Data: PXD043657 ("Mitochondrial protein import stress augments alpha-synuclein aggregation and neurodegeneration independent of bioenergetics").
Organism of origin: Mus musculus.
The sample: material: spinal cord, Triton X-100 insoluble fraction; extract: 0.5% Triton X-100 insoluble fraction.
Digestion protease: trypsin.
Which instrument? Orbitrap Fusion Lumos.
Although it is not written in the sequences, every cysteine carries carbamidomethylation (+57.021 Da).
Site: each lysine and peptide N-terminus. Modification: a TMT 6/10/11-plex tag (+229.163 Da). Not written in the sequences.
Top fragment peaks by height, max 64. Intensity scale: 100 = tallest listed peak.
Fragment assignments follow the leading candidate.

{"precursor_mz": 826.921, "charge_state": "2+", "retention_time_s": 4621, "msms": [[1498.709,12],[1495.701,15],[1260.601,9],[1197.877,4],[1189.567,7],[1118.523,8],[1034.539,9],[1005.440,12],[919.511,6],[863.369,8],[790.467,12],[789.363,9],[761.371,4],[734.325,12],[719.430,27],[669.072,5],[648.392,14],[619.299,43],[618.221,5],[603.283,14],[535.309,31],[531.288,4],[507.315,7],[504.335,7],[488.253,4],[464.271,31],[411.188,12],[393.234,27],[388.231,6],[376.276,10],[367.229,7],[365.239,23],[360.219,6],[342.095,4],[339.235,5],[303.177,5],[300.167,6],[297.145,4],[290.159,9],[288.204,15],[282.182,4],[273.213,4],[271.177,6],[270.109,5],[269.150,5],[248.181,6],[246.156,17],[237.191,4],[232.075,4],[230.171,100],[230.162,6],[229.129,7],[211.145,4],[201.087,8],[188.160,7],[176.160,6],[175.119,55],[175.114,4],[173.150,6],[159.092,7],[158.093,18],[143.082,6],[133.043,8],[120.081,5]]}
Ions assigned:
175.12 → y1 +R
246.16 → y2 +A
388.23 → y4 +AA
619.30 → y6 +CA
734.33 → y7 +D
863.37 → y8 +E
1005.44 → y10 +AA
1118.52 → y11 +L
1189.57 → y12 +A
1260.60 → y13 +A
393.23 → b1 +Y
464.27 → b2 +A
535.31 → b3 +A
648.39 → b4 +L
719.43 → b5 +A
790.47 → b6 +A
919.51 → b7 +E
1034.54 → b8 +D
158.09 → y1-NH3
229.13 → y2-NH3
300.17 → y3-NH3
365.24 → a1
507.32 → a3
143.08 → AA internal
201.09 → AE internal
232.08 → CA internal
133.04 → imm(C(cam))
230.17 → intact tag
Ranking:
- YAALAAEDCAAAAR - 99%
Modified residues: only the fixed ones | Formula: C67[13C]4H114N19[15N]O23S | Theoretical neutral mass: 1651.8191 Da | Neutral mass: 1651.827 Da